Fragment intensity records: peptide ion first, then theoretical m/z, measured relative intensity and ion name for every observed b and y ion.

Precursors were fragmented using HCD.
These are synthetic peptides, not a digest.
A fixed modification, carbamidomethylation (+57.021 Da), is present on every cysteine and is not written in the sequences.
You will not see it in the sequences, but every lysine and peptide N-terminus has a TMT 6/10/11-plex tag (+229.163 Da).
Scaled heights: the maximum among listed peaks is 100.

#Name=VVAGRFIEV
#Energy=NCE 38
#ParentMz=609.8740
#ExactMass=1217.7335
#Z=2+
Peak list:
247.129;9% <y2+>
329.239;100% <b1+>
356.737;95% <b5++>
360.213;5% <y3+>
428.307;58% <b2+>
430.271;28% <b6++>
486.813;28% <b7++>
499.344;34% <b3+>
551.335;96% <b8++>
556.366;20% <b4+>
663.382;5% <y5+>
712.467;4% <b5+>
720.404;14% <y6+>
791.441;55% <y7+>
890.509;91% <y8+>
//

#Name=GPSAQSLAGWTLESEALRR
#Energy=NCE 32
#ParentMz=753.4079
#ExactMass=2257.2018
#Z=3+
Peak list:
175.119;100% <y1+>
258.174;64% <y4++>
287.192;40% <b1+>
331.220;8% <y2+>
366.212;97% <y6++>
471.276;44% <b3+>
487.275;13% <y8++>
515.341;9% <y4+>
537.799;16% <y9++>
542.314;19% <b4+>
630.838;8% <y10++>
659.349;25% <y11++>
670.372;29% <b5+>
694.868;13% <y12++>
731.416;27% <y6+>
757.404;51% <b6+>
858.955;13% <y15++>
860.458;16% <y7+>
870.488;34% <b7+>
941.525;30% <b8+>
973.543;9% <y8+>
986.516;33% <y18++>
998.547;63% <b9+>
1042.552;64% <b18++>
1074.590;14% <y9+>
//

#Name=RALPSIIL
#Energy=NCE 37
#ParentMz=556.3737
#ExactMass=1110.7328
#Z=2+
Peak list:
132.102;9% <y1+>
245.186;26% <y2+>
334.226;8% <b4++>
377.742;82% <b5++>
386.271;4% <b1+>
434.284;100% <b6++>
457.308;4% <b2+>
490.826;53% <b7++>
570.393;9% <b3+>
726.476;8% <y7+>
754.477;44% <b5+>
867.561;58% <b6+>
980.645;4% <b7+>
//

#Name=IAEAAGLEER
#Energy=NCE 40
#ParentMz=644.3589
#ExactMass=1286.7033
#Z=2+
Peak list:
175.119;100% <y1+>
304.162;95% <y2+>
343.254;54% <b1+>
414.291;28% <b2+>
433.204;5% <y3+>
543.334;45% <b3+>
546.288;4% <y4+>
603.310;9% <y5+>
614.371;39% <b4+>
674.347;10% <y6+>
685.408;25% <b5+>
742.430;68% <b6+>
745.384;28% <y7+>
855.514;14% <b7+>
874.427;8% <y8+>
945.464;32% <y9+>
984.556;9% <b8+>
//

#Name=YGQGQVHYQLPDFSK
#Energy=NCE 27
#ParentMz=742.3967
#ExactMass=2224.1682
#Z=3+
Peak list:
376.276;5% <y1+>
393.234;2% <b1+>
411.732;7% <y5++>
463.308;7% <y2+>
468.274;3% <y6++>
500.264;60% <b7++>
578.314;2% <b3+>
581.796;37% <b8++>
610.376;15% <y3+>
613.835;1% <y8++>
645.825;100% <b9++>
682.364;7% <y9++>
702.367;71% <b10++>
725.403;4% <y4+>
763.394;8% <b5+>
808.407;4% <b12++>
822.456;71% <y5+>
862.462;13% <b6+>
935.540;10% <y6+>
999.521;4% <b7+>
1063.599;5% <y7+>
1226.662;4% <y8+>
//

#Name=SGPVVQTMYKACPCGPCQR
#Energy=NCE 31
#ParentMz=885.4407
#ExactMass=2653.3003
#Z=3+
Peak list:
175.119;27% <y1+>
317.202;20% <b1+>
374.224;18% <b2+>
570.345;24% <b4+>
617.282;16% <y5+>
669.413;32% <b5+>
731.849;21% <y10++>
775.444;55% <b10++>
797.472;21% <b6+>
810.963;47% <b11++>
813.381;28% <y11++>
874.366;68% <y7+>
878.901;14% <y12++>
890.978;100% <b12++>
929.425;27% <y13++>
993.454;31% <y14++>
1019.520;25% <b14++>
1029.560;17% <b8+>
1034.396;36% <y8+>
1042.989;28% <y15++>
1048.031;23% <b15++>
1105.434;51% <y9+>
1141.049;17% <y17++>
1169.560;44% <y18++>
1240.602;30% <b18++>
//

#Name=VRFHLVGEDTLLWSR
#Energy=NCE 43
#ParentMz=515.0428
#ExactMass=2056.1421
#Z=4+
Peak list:
175.119;40% <y1+>
243.174;2% <b2++>
262.151;26% <y2+>
281.161;2% <y4++>
329.239;2% <b1+>
385.237;38% <b4++>
441.779;48% <b5++>
448.230;87% <y3+>
485.340;2% <b2+>
491.313;32% <b6++>
519.824;22% <b7++>
561.314;66% <y4+>
584.345;34% <b8++>
632.408;1% <b3+>
641.859;100% <b9++>
674.398;9% <y5+>
692.383;11% <b10++>
769.467;6% <b4+>
775.446;1% <y6+>
882.551;2% <b5+>
1282.711;1% <b9+>
//